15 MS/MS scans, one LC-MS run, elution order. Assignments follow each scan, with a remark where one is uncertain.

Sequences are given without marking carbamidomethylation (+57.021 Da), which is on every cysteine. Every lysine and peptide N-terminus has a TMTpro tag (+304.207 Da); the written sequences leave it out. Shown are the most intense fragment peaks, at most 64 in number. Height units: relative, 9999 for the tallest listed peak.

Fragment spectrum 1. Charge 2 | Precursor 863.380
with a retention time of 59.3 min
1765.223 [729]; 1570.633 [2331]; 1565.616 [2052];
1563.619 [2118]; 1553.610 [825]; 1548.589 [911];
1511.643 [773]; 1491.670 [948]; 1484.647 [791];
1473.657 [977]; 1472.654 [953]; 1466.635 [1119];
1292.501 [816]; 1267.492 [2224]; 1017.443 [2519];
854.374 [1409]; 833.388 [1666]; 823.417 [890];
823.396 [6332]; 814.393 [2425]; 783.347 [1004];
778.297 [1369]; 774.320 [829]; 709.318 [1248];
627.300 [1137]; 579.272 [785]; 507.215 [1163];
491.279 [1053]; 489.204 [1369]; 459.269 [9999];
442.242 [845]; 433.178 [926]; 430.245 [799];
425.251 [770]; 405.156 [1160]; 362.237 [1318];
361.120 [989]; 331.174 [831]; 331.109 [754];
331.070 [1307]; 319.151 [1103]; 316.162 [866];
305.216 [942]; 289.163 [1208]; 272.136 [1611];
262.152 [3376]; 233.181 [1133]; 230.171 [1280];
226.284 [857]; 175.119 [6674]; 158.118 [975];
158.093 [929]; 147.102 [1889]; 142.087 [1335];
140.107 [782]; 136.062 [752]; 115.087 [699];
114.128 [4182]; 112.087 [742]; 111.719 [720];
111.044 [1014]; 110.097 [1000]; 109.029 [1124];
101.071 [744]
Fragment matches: 175.119 is y1, 289.163 is y2, 459.269 is y4, 1017.443 is y8, 1292.501 is y10, 709.318 is b3, 1267.492 is b7, 158.093 is y1-NH3, 272.136 is y2-NH3, 442.242 is y4-NH3, 814.393 is precursor-H3PO4²⁺, 854.374 is precursor-H2O²⁺, 112.087 is imm. R-NH3, 305.216 is tag ion
Possible peptides: {"ECDY[+79.9663]SIDGINR": 0.99}

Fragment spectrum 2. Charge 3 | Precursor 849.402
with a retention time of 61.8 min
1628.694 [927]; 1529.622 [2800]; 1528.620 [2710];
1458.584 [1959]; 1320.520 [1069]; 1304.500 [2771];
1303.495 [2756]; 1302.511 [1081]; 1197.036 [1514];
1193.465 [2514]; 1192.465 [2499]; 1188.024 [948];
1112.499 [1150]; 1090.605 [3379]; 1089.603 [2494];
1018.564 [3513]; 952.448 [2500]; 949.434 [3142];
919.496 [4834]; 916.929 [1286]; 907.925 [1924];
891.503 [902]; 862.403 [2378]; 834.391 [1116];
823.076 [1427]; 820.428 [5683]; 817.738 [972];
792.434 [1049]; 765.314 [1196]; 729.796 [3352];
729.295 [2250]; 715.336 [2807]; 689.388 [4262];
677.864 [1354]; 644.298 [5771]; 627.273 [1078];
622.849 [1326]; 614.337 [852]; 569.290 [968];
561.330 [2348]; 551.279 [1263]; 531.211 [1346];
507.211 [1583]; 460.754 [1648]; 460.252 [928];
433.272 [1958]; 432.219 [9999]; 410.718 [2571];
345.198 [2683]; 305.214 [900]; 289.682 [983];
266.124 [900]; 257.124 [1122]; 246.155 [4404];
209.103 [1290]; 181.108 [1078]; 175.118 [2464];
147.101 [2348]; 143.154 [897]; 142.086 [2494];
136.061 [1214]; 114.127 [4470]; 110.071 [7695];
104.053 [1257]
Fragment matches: 175.118 is y1, 246.155 is y2, 432.219 is y4, 644.298 is y6, 715.336 is y7, 862.403 is y8, 949.434 is y9, 1192.465 is y10, 1320.520 is y11, 729.295 is y12²⁺, 1528.620 is y13, 433.272 is b1, 561.330 is b2, 689.388 is b3, 820.428 is b4, 919.496 is b5, 1018.564 is b6, 1089.603 is b7, 677.864 is b9²⁺, 627.273 is y6-NH3, 1302.511 is y11-H2O, 1303.495 is y11-NH3, 792.434 is a4, 891.503 is a5, 181.108 is internal-AH-CO, 209.103 is internal-AH, 257.124 is internal-QQ, 266.124 is internal-HQ, 104.053 is imm. M, 110.071 is imm. H, 305.214 is tag ion, 729.796 is y12²⁺+i, 1090.605 is b7+i, 1193.465 is y10+i, 1304.500 is y11-NH3+i, 1529.622 is y13+i
Possible peptides: {"QQQMVVAHQY[+79.9663]SFAPDGEAR": 0.99}

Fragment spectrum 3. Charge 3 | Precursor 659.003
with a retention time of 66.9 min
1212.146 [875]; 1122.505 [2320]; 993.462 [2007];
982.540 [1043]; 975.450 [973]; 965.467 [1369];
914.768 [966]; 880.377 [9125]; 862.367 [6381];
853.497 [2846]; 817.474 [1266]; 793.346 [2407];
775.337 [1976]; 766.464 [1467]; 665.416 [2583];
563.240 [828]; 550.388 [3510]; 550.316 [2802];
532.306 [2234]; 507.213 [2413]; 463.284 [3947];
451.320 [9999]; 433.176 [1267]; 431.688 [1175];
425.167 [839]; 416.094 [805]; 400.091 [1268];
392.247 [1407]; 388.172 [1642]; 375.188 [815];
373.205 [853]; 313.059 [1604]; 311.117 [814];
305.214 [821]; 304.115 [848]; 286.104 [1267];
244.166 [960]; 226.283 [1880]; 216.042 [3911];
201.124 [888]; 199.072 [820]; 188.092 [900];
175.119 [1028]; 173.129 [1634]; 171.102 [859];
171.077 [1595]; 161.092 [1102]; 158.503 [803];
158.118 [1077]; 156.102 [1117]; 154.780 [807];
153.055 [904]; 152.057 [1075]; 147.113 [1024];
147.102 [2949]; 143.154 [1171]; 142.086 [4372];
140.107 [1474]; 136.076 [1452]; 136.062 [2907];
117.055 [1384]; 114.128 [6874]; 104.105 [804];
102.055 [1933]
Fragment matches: 451.320 is y1, 550.388 is y2, 665.416 is y3, 766.464 is y4, 853.497 is y5, 982.540 is y6, 392.247 is b1, 463.284 is b2, 550.316 is b3, 793.346 is b4, 880.377 is b5, 993.462 is b6, 1122.505 is b7, 532.306 is b3-H2O, 775.337 is b4-H2O, 862.367 is b5-H2O, 975.450 is b6-H2O, 965.467 is a6, 173.129 is internal-SL-CO, 201.124 is internal-SL, 286.104 is internal-STD-H2O, 304.115 is internal-STD, 102.055 is imm. E, 136.076 is imm. Y, 216.042 is imm. Y(ph), 305.214 is tag ion
Possible peptides: {"SASY[+79.9663]SLESTDVK": 0.99}

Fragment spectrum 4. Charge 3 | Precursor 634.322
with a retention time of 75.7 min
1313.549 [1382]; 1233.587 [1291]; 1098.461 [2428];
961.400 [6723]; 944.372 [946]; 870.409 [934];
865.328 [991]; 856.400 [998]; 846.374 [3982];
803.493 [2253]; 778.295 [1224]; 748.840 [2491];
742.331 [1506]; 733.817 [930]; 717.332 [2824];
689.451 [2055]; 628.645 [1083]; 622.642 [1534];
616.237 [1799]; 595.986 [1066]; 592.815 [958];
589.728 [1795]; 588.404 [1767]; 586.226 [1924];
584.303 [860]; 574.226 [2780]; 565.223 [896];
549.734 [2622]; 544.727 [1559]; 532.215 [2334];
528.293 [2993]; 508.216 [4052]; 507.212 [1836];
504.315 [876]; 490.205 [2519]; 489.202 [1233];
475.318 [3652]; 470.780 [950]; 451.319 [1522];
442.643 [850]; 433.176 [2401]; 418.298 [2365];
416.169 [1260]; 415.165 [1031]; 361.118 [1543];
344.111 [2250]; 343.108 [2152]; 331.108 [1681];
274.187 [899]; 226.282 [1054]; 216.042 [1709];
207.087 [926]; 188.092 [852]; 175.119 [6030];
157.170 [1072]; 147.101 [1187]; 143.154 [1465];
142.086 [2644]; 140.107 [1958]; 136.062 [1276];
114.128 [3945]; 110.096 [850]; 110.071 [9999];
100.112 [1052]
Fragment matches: 175.119 is y1, 274.187 is y2, 717.332 is y5, 846.374 is y6, 961.400 is y7, 1098.461 is y8, 549.734 is y8²⁺, 1313.549 is y10, 742.331 is y12²⁺, 418.298 is b1, 475.318 is b2, 588.404 is b3, 689.451 is b4, 803.493 is b5, 470.780 is b6²⁺, 528.293 is b7²⁺, 592.815 is b8²⁺, 944.372 is y7-NH3, 733.817 is y12-NH3²⁺, 584.303 is b8-NH3²⁺, 748.840 is b10-H2O²⁺, 628.645 is precursor-NH3³⁺, 110.071 is imm. H, 216.042 is imm. Y(ph)
Possible peptides: {"IGITNHDEY[+79.9663]SLVR": 0.99}

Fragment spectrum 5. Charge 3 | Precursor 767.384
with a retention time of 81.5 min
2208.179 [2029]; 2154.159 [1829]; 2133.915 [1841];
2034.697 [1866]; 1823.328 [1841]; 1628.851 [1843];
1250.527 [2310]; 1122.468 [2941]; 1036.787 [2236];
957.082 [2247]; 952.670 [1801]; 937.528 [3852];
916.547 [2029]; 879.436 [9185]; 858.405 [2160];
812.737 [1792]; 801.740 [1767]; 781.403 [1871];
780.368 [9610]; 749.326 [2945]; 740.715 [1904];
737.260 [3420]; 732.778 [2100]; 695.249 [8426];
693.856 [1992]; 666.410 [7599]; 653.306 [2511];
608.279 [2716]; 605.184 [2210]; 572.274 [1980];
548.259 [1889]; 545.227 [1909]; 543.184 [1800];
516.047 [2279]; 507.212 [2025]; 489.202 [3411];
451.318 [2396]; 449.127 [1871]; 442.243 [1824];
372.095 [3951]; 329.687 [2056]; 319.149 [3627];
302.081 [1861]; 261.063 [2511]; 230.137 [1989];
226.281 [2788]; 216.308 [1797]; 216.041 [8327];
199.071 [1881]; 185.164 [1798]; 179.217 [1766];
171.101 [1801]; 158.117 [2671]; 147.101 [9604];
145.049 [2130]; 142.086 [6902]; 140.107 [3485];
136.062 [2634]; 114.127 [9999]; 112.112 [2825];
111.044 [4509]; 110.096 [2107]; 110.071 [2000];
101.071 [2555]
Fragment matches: 451.318 is y1, 666.410 is y3, 937.528 is y6, 780.368 is b5, 879.436 is b6, 1122.468 is b7, 1250.527 is b8, 101.071 is imm. Q, 216.041 is imm. Y(ph)
Possible peptides: {"SGDSEVY[+79.9663]QLGDVSQK": 0.99}

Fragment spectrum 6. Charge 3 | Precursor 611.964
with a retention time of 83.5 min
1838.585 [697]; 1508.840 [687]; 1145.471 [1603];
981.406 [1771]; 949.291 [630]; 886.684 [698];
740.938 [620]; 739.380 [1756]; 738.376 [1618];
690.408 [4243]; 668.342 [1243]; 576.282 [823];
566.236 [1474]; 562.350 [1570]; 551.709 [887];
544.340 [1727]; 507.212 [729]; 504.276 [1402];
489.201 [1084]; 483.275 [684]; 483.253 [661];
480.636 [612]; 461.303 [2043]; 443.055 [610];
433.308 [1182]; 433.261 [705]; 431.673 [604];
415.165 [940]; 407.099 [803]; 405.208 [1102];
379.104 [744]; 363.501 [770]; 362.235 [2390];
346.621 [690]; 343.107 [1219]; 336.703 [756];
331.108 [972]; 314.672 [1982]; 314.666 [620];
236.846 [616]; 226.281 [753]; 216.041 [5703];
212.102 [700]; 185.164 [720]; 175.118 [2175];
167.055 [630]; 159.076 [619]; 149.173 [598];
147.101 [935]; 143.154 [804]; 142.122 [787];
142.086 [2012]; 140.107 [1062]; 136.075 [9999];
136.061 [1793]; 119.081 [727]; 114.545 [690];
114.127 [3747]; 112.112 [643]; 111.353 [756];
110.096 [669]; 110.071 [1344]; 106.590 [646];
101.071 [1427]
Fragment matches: 175.118 is y1, 405.208 is y3, 504.276 is y4, 738.376 is y6, 981.406 is y7, 362.235 is b1, 461.303 is b2, 562.350 is b3, 690.408 is b4, 544.340 is b3-H2O, 433.308 is a2, 101.071 is imm. Q, 136.075 is imm. Y, 216.041 is imm. Y(ph)
Possible peptides: {"GVTQYY[+79.9663]AYVTER": 0.95}

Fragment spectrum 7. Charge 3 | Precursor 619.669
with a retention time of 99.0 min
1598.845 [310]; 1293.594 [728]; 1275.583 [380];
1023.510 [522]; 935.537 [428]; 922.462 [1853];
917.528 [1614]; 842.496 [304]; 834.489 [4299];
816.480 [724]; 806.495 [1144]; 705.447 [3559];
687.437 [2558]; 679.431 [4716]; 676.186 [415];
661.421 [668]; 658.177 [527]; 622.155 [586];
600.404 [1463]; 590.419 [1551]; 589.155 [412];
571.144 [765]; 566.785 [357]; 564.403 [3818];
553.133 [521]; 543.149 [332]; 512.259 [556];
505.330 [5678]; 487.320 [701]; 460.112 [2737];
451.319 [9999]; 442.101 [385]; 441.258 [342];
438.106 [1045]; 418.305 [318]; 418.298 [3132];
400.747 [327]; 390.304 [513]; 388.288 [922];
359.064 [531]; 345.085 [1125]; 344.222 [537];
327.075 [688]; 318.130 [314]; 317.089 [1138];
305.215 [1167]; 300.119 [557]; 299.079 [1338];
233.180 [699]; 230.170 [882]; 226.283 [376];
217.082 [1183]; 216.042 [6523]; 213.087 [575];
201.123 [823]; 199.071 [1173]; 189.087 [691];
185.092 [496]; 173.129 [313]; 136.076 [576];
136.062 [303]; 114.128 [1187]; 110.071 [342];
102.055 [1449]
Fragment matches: 451.319 is y1, 564.403 is y2, 679.431 is y3, 922.462 is y4, 1023.510 is y5, 512.259 is y5²⁺, 418.298 is b1, 505.330 is b2, 705.447 is b4, 834.489 is b5, 935.537 is b6, 1293.594 is b8, 661.421 is y3-H2O, 487.320 is b2-H2O, 600.404 is b3-H2O, 687.437 is b4-H2O, 816.480 is b5-H2O, 917.528 is b6-H2O, 1275.583 is b8-H2O, 390.304 is a1, 590.419 is a3, 806.495 is a5, 173.129 is internal-SI-CO, 189.087 is internal-SE-CO, 199.071 is internal-SE-H2O, 201.123 is internal-SI, 217.082 is internal-SE, 300.119 is internal-SET-H2O, 317.089 is internal-TY[+79.9663]-CO, 318.130 is internal-SET, 327.075 is internal-TY[+79.9663]-H2O, 345.085 is internal-TY[+79.9663], 359.064 is internal-Y[+79.9663]D, 442.101 is internal-TY[+79.9663]D-H2O, 460.112 is internal-TY[+79.9663]D, 589.155 is internal-ETY[+79.9663]D, 102.055 is imm. E, 136.076 is imm. Y, 216.042 is imm. Y(ph), 305.215 is tag ion
Possible peptides: {"LSISETY[+79.9663]DLK": 0.99}

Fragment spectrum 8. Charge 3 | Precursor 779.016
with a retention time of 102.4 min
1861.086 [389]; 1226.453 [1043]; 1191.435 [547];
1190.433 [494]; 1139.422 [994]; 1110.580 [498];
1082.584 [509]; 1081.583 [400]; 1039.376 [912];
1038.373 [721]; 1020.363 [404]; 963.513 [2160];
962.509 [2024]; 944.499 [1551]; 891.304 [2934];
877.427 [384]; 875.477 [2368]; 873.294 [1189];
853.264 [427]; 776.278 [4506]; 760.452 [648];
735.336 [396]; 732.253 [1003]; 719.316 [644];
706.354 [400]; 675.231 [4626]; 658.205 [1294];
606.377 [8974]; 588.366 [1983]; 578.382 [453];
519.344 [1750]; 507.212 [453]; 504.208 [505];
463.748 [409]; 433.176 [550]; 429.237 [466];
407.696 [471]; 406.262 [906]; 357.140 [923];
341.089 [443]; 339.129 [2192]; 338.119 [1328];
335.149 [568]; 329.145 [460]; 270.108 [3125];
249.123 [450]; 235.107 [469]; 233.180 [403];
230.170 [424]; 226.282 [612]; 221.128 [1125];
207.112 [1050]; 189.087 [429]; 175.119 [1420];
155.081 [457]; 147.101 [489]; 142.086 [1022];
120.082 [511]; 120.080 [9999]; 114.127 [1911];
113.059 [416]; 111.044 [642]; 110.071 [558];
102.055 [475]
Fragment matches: 175.119 is y1, 335.149 is y2, 675.231 is y4, 338.119 is y4²⁺, 776.278 is y5, 891.304 is y6, 1038.373 is y7, 1139.422 is y8, 1226.453 is y9, 406.262 is b1, 519.344 is b2, 606.377 is b3, 760.452 is b5, 875.477 is b6, 962.509 is b7, 658.205 is y4-NH3, 873.294 is y6-H2O, 1020.363 is y7-H2O, 588.366 is b3-H2O, 944.499 is b7-H2O, 578.382 is a3, 155.081 is internal-PG, 189.087 is internal-ST, 207.112 is internal-SF-CO, 221.128 is internal-TF-CO, 235.107 is internal-SF, 249.123 is internal-TF, 270.108 is internal-PGD, 341.089 is internal-PY[+79.9663], 357.140 is internal-SPGD, 504.208 is internal-PGDSF, 120.080 is imm. F, 963.513 is b7+i, 1039.376 is y7+i
Possible peptides: {"TLSPGDSFSTFDTPY[+79.9663]CR": 0.99}

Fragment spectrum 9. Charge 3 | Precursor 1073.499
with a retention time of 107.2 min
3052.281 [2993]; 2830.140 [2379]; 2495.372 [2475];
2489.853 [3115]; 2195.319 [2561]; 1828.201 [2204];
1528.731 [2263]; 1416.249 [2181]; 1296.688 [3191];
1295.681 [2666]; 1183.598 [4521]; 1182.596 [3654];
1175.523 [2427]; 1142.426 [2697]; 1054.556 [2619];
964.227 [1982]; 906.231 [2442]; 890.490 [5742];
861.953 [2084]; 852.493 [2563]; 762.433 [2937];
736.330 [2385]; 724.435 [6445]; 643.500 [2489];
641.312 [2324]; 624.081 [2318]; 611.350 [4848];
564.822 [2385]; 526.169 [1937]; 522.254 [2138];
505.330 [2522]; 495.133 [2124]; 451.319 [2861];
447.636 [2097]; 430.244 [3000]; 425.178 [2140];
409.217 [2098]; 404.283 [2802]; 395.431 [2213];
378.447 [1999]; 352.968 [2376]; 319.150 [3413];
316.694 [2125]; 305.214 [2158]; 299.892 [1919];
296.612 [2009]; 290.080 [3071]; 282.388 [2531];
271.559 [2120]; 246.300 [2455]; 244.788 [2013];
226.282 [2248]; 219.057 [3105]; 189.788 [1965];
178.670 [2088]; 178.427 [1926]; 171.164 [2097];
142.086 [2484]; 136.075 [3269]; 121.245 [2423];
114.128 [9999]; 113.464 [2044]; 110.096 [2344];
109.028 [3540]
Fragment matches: 451.319 is y1, 611.350 is y2, 724.435 is y3, 852.493 is y4, 404.283 is b1, 505.330 is b2, 762.433 is b4, 890.490 is b5, 1182.596 is b7, 1295.681 is b8, 136.075 is imm. Y, 305.214 is tag ion, 1183.598 is b7+i, 1296.688 is b8+i
Possible peptides: {"VTQEQYELY[+79.9663]CEM[+15.9949]GSTFQLCK": 0.70, "VTQEQYELYCEM[+15.9949]GS[+79.9663]TFQLCK": 0.15, "VTQEQYELYCEM[+15.9949]GST[+79.9663]FQLCK": 0.15}
Too few site-determining ions to place the modification firmly.

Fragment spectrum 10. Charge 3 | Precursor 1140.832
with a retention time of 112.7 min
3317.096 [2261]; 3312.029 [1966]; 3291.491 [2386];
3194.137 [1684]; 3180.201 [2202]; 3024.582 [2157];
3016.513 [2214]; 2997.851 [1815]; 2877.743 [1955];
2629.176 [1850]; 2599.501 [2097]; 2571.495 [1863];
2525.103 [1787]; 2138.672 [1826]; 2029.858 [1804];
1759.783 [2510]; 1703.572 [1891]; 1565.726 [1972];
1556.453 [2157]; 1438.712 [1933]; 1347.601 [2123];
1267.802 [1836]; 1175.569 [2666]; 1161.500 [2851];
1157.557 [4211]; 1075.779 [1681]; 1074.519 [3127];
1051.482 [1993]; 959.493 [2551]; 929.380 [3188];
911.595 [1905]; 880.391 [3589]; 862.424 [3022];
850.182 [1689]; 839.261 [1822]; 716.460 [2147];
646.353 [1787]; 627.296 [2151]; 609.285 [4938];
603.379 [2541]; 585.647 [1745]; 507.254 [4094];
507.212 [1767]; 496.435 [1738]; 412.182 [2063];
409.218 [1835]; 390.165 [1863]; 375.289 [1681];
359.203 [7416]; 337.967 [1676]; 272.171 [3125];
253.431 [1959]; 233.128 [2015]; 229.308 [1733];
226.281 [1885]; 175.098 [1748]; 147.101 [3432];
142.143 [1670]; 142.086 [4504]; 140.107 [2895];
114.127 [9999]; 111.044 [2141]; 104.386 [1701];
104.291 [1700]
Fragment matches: 272.171 is y2, 359.203 is y3, 646.353 is y6, 862.424 is y8, 603.379 is b3, 716.460 is b4, 959.493 is b5, 1074.519 is b6, 1175.569 is b7, 1161.500 is y11-H3PO4, 1347.601 is y13-H3PO4, 1157.557 is b7-H2O, 390.165 is internal-PYE, 412.182 is internal-PEGQ
Possible peptides: {"GIQLY[+79.9663]DTPYEPEGQSVDS[+79.9663]DSESTVSPR": 0.80}

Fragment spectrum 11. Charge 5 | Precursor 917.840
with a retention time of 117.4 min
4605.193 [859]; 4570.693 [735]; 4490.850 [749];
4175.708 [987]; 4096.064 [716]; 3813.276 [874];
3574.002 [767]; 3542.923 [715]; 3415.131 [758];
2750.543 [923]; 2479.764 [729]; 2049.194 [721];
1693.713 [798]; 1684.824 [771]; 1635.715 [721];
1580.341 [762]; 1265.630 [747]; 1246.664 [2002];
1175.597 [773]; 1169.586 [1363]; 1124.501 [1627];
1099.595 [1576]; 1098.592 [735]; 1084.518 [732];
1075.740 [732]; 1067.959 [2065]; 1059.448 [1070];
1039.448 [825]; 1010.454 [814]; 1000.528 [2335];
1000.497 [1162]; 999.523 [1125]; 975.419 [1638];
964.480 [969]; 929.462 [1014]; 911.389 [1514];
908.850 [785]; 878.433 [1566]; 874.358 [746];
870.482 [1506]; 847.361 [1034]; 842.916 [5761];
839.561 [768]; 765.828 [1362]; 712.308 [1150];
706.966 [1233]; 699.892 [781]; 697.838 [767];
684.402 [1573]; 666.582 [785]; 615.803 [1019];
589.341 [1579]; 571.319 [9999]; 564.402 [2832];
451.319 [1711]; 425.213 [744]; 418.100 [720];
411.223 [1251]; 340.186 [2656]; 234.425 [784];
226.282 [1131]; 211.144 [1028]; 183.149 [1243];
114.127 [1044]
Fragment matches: 451.319 is y1, 564.402 is y2, 1265.630 is y7, 1684.824 is y12, 842.916 is y12²⁺, 878.433 is y13²⁺, 964.480 is y15²⁺, 1169.586 is y19²⁺, 589.341 is b2, 615.803 is b8²⁺, 765.828 is b10²⁺, 1693.713 is b11, 847.361 is b11²⁺, 911.389 is b12²⁺, 975.419 is b13²⁺, 1039.448 is b14²⁺, 1067.959 is b15²⁺, 1124.501 is b16²⁺, 1059.448 is b15-NH3²⁺, 340.186 is internal-PLE, 411.223 is internal-PLEA
Possible peptides: {"HFPCGNVNY[+79.9663]GYQQQGLPLEAATAPGAGHY[+79.9663]EDTILK": 0.90}

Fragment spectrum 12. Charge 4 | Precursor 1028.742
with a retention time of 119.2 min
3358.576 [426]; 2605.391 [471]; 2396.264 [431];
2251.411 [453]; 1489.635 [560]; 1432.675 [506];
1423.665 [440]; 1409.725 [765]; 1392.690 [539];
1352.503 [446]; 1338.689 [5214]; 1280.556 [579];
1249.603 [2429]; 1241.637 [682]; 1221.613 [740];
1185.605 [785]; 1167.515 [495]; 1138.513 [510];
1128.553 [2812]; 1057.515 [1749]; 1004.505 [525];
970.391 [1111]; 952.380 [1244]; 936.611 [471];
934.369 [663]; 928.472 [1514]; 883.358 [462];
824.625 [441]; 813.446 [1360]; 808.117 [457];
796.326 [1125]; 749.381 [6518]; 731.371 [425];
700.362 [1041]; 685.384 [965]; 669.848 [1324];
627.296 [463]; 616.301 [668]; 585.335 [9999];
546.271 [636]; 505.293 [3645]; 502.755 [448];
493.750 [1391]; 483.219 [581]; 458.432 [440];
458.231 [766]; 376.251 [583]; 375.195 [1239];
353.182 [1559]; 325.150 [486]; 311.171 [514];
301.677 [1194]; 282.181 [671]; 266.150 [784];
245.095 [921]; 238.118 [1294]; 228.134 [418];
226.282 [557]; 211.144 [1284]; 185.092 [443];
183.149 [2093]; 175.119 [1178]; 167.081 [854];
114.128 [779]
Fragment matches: 175.119 is y1, 585.335 is y5, 700.362 is y6, 813.446 is y7, 928.472 is y8, 1057.515 is y9, 1128.553 is y10, 1241.637 is y11, 1338.689 is y12, 669.848 is y12²⁺, 1409.725 is y13, 376.251 is b1, 505.293 is b2, 749.381 is b4, 1004.505 is b7, 1249.603 is b10, 1392.690 is y13-NH3, 1423.665 is y27-NH3²⁺, 685.384 is b4-CH4SO, 731.371 is b4-H2O, 1185.605 is b10-CH4SO, 1221.613 is a10, 167.081 is internal-PS-H2O, 183.149 is internal-PL-CO, 185.092 is internal-PS, 211.144 is internal-PL, 245.095 is internal-PM[+15.9949], 266.150 is internal-APP, 282.181 is internal-APL, 311.171 is internal-PVN, 353.182 is internal-SAPP
Possible peptides: {"AEPM[+15.9949]PSASSAPPASSLY[+79.9663]SSPVNSSAPLAEDIDPELAR": 0.50, "AEPM[+15.9949]PSASSAPPASSLYSS[+79.9663]PVNSSAPLAEDIDPELAR": 0.15, "AEPM[+15.9949]PSASSAPPAS[+79.9663]SLYSSPVNSSAPLAEDIDPELAR": 0.05}
Too few site-determining ions to place the modification firmly.

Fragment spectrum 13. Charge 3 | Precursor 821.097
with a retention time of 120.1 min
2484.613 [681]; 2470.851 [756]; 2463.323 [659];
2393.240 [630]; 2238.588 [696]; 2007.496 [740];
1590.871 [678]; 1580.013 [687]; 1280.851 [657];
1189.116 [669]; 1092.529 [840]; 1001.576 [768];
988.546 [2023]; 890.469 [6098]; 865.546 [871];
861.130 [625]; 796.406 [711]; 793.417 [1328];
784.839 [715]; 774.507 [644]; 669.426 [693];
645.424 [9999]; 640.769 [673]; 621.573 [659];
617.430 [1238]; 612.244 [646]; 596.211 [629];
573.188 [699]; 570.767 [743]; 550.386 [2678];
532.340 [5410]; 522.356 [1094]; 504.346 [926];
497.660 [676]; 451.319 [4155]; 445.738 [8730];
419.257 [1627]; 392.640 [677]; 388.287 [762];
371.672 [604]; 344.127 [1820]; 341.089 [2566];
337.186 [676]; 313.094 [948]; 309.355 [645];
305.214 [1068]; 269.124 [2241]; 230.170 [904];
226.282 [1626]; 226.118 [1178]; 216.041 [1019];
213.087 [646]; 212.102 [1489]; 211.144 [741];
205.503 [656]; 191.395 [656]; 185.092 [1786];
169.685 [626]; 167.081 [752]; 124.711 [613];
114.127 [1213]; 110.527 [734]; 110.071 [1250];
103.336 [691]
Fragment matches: 451.319 is y1, 550.386 is y2, 793.417 is y3, 890.469 is y4, 445.738 is y4²⁺, 1092.529 is y6, 419.257 is b1, 532.340 is b2, 645.424 is b3, 988.546 is b6, 504.346 is a2, 617.430 is a3, 185.092 is internal-DP-CO, 211.144 is internal-IP, 212.102 is internal-PN, 213.087 is internal-DP, 269.124 is internal-PNG, 313.094 is internal-PY[+79.9663]-CO, 341.089 is internal-PY[+79.9663], 344.127 is internal-PMD, 612.244 is internal-PMDPNG, 216.041 is imm. Y(ph), 305.214 is tag ion
Possible peptides: {"NLIPMDPNGLSDPY[+79.9663]VK": 0.99}

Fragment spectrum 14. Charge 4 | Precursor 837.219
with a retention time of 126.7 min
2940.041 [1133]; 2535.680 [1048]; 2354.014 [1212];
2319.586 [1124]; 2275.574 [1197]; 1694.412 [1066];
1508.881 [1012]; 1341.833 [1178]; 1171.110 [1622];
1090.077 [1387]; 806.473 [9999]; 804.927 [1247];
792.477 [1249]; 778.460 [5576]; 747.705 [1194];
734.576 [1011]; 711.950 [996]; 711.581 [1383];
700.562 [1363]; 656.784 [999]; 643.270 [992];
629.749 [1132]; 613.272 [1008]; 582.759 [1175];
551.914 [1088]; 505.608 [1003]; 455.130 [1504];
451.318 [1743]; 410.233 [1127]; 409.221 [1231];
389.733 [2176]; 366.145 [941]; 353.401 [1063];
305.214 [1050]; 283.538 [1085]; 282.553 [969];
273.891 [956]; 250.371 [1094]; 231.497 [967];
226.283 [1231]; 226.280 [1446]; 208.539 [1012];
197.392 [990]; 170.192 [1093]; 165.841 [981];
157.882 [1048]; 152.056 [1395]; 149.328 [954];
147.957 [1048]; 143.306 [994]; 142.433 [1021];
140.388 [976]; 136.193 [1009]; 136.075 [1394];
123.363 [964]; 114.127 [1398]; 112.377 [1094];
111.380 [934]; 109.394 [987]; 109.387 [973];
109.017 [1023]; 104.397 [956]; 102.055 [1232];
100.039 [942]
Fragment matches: 451.318 is y1, 778.460 is y4, 389.733 is y4²⁺, 806.473 is b9²⁺, 1090.077 is b13²⁺, 455.130 is internal-PNY[+79.9663], 102.055 is imm. E, 136.075 is imm. Y, 305.214 is tag ion
Possible peptides: {"SLTETELTKPNY[+79.9663]LYLLPTEK": 0.55, "SLTETELTKPNYLY[+79.9663]LLPTEK": 0.05}
Too few site-determining ions to place the modification firmly.

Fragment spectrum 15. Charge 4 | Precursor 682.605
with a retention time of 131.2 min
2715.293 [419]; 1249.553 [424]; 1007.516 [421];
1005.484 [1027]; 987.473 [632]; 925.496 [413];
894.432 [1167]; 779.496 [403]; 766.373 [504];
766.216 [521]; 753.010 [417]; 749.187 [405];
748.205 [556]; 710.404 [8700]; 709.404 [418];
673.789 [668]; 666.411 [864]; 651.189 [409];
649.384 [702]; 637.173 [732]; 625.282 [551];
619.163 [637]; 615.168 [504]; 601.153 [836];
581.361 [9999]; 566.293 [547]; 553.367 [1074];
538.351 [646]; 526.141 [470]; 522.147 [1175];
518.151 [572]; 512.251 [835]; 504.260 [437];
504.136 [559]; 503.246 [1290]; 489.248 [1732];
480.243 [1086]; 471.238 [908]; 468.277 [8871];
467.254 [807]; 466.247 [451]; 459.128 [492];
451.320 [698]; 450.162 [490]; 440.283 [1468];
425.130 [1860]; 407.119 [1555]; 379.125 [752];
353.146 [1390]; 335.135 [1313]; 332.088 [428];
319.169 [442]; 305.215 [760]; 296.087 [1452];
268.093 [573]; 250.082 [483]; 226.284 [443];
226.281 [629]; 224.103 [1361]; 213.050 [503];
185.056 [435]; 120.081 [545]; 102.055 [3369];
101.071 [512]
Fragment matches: 451.320 is y1, 538.351 is y2, 666.411 is y3, 779.496 is y4, 566.293 is b2, 766.373 is b4, 894.432 is b5, 1007.516 is b6, 649.384 is y3-NH3, 101.071 is imm. Q, 102.055 is imm. E, 305.215 is tag ion
Possible peptides: {"NM[+15.9949]AEQIIQEIY[+79.9663]SQIQSK": 0.85}

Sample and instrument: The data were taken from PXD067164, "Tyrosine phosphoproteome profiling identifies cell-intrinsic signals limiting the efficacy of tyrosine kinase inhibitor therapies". Source species: Homo sapiens. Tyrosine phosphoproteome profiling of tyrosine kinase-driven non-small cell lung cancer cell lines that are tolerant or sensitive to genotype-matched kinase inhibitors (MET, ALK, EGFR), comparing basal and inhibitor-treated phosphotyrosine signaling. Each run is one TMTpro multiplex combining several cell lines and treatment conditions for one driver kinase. The sample: material: cultured cancer cells; medium: RPMI-1640 with 10% FBS; extract: phosphotyrosine peptide immunoprecipitation then Fe-NTA enrichment. enzyme=trypsin. Instrument: Orbitrap Exploris 480 (fragmentation by HCD).